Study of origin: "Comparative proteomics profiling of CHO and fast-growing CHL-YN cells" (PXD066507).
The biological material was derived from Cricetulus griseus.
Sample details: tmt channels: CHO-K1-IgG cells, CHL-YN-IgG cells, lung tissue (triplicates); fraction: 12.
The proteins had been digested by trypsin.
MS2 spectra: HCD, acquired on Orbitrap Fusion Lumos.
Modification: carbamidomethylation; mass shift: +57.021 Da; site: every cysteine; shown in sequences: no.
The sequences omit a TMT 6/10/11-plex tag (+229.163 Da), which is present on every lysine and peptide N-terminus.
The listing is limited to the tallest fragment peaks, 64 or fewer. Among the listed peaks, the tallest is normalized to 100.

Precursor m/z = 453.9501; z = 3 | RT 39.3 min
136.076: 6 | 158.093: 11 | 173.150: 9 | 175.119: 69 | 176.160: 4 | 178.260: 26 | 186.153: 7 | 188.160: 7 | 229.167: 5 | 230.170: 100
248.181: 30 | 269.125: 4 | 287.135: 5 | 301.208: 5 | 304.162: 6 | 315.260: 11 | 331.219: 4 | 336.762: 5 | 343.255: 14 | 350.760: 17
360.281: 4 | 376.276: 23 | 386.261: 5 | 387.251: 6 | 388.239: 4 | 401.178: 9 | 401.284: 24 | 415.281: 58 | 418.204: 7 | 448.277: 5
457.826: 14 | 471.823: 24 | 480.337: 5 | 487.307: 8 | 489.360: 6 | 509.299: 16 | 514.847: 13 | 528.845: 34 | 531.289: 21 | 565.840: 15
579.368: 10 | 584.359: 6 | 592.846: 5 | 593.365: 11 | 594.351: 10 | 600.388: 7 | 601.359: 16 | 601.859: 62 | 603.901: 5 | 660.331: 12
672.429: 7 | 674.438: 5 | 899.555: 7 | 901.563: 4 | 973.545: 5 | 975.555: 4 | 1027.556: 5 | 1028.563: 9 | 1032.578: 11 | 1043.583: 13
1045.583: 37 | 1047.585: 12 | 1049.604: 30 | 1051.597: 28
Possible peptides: {"IKELNER": "45%", "IKEINER": "45%", "LKELNER": "10%"}
Neutral mass: 1358.828 Da
Fragment assignments, taking the likeliest candidate: 158.093 (y1-NH3); 175.119 (y1); 230.170 (whole tag); 287.135 (y2-NH3); 304.162 (y2); 315.260 (a1); 343.255 (b1); 350.760 (b2++); 401.178 (y3-NH3); 415.281 (b3++); 418.204 (y3); 448.277 (precursor-NH3+++); 471.823 (b4++); 509.299 (y6++); 528.845 (b5++); 531.289 (y4); 584.359 (b6-H2O++); 593.365 (b6++); 600.388 (internal KEL); 660.331 (y5)